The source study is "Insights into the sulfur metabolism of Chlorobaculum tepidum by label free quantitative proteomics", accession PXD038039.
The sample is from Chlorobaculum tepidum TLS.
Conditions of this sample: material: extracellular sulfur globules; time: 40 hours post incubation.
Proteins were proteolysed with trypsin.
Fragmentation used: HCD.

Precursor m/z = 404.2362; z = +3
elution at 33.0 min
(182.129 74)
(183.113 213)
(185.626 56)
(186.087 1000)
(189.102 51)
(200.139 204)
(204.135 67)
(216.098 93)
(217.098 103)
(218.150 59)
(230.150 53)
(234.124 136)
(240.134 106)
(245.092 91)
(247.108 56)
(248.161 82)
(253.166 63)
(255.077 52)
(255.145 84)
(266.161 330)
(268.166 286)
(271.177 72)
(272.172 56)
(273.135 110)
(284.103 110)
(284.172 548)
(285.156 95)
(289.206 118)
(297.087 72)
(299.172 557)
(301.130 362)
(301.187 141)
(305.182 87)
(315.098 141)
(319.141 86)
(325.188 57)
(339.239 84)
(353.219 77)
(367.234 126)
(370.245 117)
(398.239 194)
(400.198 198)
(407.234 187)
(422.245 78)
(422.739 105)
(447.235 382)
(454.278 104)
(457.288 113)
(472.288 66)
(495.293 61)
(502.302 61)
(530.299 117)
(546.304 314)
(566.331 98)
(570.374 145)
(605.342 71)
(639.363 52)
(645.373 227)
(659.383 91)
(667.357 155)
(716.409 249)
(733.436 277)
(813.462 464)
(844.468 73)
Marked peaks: 284.17 is y2, 447.24 is y3, 546.30 is y4, 645.37 is y5, 716.41 is y6, 813.46 is y7, 407.23 is y7(2+), 299.17 is b3, 398.24 is b4, 495.29 is b5, 566.33 is b6, 266.16 is y2-18, 271.18 is a3, 370.25 is a4, 268.17 is int(VPA), 285.16 is int(GQV), 325.19 is int(QVP), 367.23 is int(VPAV), 400.20 is int(VYH), 530.30 is int(PAVVY), 667.36 is int(PAVVYH)
Best hit: LGQVPAVVYHK
Confidence in the match: firm
Modifications: none
Mass error: -0.2 ppm
Explained intensity: 48%
Organism: Chlorobaculum tepidum
Observed mass: 1209.687 Da
Residues whose order the peaks leave open: L1-Q3, H10-K11